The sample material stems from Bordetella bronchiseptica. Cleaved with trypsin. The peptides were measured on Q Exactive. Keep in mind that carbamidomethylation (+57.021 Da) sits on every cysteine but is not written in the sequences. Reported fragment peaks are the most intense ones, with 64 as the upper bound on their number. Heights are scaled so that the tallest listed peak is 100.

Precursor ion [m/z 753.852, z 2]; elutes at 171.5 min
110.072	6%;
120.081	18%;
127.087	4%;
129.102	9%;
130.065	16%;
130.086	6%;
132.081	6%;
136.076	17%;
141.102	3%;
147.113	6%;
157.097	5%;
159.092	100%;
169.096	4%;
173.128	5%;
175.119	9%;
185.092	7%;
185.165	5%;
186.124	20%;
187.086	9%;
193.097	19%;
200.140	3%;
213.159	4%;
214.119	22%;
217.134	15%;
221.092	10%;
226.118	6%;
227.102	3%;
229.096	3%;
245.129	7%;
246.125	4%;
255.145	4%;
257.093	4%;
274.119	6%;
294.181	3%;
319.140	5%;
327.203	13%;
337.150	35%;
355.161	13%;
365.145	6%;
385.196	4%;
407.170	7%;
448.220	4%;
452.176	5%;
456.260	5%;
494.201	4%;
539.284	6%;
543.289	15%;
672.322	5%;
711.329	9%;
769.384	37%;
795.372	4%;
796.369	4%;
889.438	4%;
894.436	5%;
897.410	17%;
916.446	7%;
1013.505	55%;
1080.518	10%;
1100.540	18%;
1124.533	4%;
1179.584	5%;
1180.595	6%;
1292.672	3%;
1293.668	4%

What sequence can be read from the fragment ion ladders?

A neutral mass of 1505.689 Da follows from the precursor at m/z 753.852 with charge 2+.

y-ion ladder, read starting at the C-terminus, from H2O plus a proton (19.018):
y1 175.119: +156.101 = R
y? 456.260: +281.141 = a gap that this step does not resolve
y? 543.289: +87.029 = S
y? 672.322: +129.033 = E
y? 769.384: +97.062 = P
y? 916.446: +147.062 = F
y? 1013.505: +97.059 = P
y? 1100.540: +87.035 = S
Subtracting the last y ion from MH+: 406.16 = a gap that this step does not resolve

The b series goes from the N-terminus, and its starting value is a proton (1.007):
b2 221.092: +220.085 = possibly G + Y
b3 407.170: +186.078 = W
b4 494.201: +87.031 = S

Partial sequence: [220.085 Da]WSPFPES[281.141 Da]R.

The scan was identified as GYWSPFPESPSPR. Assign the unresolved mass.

- GY: calculated 220.085, observed 220.085
- PSP: calculated 281.138, observed 281.141
Peptide mass: 1505.694 Da (calculated).

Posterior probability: 99%
Assignments: 120.081 -> immonium F | 136.076 -> immonium Y | 157.097 -> int(SP-28) | 159.092 -> immonium W | 175.119 -> y1 | 185.092 -> int(SP) | 193.097 -> a2 | 217.134 -> int(PF-28) | 221.092 -> b2 | 227.102 -> int(PE) | 245.129 -> int(PF) | 246.125 -> int(WS-28) | 255.145 -> y2-17 | 274.119 -> int(WS) | 385.196 -> y7^2+ | 407.170 -> b3 | 456.260 -> y4 | 494.201 -> b4 | 543.289 -> y5 | 672.322 -> y6 | 769.384 -> y7 | 916.446 -> y8 | 1013.505 -> y9 | 1100.540 -> y10